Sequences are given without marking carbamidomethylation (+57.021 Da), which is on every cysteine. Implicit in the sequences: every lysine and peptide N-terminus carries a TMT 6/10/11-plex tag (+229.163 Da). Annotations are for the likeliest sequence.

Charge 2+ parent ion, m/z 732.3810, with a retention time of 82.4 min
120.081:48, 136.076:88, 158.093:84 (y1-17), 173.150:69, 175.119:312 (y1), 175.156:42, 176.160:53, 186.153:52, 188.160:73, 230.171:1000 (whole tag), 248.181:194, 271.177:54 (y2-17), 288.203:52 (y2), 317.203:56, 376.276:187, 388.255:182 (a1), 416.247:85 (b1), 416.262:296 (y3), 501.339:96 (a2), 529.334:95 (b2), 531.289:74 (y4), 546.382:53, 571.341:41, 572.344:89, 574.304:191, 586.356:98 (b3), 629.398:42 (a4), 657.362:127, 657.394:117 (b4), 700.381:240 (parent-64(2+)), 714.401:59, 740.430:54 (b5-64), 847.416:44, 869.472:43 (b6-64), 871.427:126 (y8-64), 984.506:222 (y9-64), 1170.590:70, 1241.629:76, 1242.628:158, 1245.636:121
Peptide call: WIGAM(+15.99)EDQLR
Conf.: 99%
Formula: C61[13C]4H103N16[15N]O19S
Theoretical neutral mass: 1462.7441 Da
Precursor mass error: +2.3 ppm
Intensity explained: 63%
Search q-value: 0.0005
Order not shown by the fragments: M5-E6

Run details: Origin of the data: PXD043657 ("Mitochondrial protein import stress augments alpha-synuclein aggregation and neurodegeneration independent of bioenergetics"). The sample was prepared from Mus musculus. Recorded for this sample: material: spinal cord, Triton X-100 insoluble fraction; extract: 0.5% Triton X-100 insoluble fraction. The sample was digested using trypsin. The instrument used was Orbitrap Fusion Lumos.